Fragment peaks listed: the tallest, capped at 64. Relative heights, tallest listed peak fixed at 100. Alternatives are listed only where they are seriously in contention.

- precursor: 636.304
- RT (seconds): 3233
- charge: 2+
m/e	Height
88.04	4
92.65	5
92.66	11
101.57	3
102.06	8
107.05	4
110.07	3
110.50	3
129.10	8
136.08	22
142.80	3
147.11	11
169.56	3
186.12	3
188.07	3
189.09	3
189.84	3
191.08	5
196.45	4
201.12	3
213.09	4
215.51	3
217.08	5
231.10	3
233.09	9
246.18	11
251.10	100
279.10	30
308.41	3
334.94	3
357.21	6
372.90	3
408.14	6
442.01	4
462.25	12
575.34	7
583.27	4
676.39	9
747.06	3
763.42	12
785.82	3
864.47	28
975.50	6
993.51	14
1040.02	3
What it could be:
1. DYETSTLSEVK (0.99)
Modifications: none
Molecular formula: C54H86N12O23
Cleavages seen: 8 of 10
From protein: Actinin alpha 4 (ACTN4, A0A671W9K9)
Order not shown by the fragments: D1-Y2, S8-E9
Labelled peaks:
m/z 88.04: a1
m/z 102.06: Imm-E
m/z 129.10: y1-H2O
m/z 136.08: Imm-Y
m/z 147.11: y1
m/z 189.09: internal-TS
m/z 201.12: internal-LS
m/z 213.09: internal-ET-H2O
m/z 217.08: internal-SE
m/z 231.10: internal-ET
m/z 246.18: y2
m/z 251.10: a2
m/z 279.10: b2
m/z 357.21: y3-H2O
m/z 408.14: b3
m/z 462.25: y4
m/z 575.34: y5
m/z 676.39: y6
m/z 763.42: y7
m/z 864.47: y8
m/z 975.50: y9-H2O
m/z 993.51: y9

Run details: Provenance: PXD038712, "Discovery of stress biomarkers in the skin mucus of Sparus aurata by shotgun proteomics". The specimen is from Sparus aurata. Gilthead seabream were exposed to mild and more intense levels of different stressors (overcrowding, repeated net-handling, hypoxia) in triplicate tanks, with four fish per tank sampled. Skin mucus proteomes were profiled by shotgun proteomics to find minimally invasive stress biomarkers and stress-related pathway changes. Recorded for this sample: material: skin mucus; treatment: hypoxia. Enzymatic digestion was performed using trypsin. Instrument | Q Exactive.